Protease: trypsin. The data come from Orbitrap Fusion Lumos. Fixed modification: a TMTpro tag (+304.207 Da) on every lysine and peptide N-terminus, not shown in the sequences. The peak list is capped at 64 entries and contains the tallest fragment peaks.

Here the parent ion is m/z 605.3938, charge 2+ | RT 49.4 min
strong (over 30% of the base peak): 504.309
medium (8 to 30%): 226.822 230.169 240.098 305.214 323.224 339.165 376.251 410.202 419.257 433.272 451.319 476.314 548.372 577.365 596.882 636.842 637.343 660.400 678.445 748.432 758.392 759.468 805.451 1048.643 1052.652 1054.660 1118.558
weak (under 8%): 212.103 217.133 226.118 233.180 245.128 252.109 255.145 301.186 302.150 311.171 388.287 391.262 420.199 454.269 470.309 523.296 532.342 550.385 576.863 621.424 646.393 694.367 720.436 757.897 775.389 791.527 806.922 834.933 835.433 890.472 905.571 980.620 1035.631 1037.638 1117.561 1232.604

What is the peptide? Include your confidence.
GGLGAVK
Chance of being right: 0.95
Alternative assignments: none

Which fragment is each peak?
305.214,whole tag
391.262,a2
419.257,b2
451.319,y1
532.342,b3
550.385,y2
596.882,precursor-NH3^2+
621.424,y3
660.400,b5
678.445,y4
759.468,b6
791.527,y5

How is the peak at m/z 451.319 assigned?
At m/z 451.319: y1, corresponding to the last residue (K), charge 1+.

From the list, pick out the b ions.
b2, b3, b5 and b6.